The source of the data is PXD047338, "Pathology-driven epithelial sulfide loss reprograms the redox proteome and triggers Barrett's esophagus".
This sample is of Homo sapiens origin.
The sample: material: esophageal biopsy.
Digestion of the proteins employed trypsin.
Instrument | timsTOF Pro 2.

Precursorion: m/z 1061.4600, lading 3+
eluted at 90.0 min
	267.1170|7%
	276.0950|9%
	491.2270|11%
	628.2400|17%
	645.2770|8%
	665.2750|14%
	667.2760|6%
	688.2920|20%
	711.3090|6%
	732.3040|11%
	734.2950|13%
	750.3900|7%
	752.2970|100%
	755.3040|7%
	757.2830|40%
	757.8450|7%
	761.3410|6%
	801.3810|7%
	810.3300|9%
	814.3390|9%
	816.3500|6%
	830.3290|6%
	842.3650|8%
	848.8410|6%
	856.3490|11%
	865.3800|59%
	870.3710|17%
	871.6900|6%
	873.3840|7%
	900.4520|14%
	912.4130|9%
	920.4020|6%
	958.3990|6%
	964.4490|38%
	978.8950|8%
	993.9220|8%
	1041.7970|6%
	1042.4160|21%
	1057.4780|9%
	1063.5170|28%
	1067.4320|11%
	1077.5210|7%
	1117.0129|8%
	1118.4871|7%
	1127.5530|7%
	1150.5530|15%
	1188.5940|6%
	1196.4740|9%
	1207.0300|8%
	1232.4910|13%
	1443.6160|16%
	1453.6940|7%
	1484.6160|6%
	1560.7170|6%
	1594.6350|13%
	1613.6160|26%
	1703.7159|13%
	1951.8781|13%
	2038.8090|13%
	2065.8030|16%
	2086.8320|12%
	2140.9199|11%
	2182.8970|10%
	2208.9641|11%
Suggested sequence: TLYEMELSQMQSHAS[Phospho]DTSVVLSM[Oxidation]DNNR (30%); else TLYEMELSQMQS[Phospho]HASDTSVVLSM[Oxidation]DNNR (25%); else TLYEMELS[Phospho]QMQSHASDTSVVLSM[Oxidation]DNNR (10%); else T[Phospho]LYEMELSQMQSHASDTSVVLSM[Oxidation]DNNR (5%); else none of these (30%)
Observed mass: 3181.358 Da
Assignments (first sequence):
665.2750  y5
752.2970  y6
865.3800  y7
964.4490  y8
1063.5170  y9
1150.5530  y10
978.8950  y17^2
1484.6160  y25^2
734.2950  y6-H2O
801.3810  y7-CH4SO
900.4520  y8-CH4SO
816.3500  b14-H2O^2
1207.0300  b21-H2O^2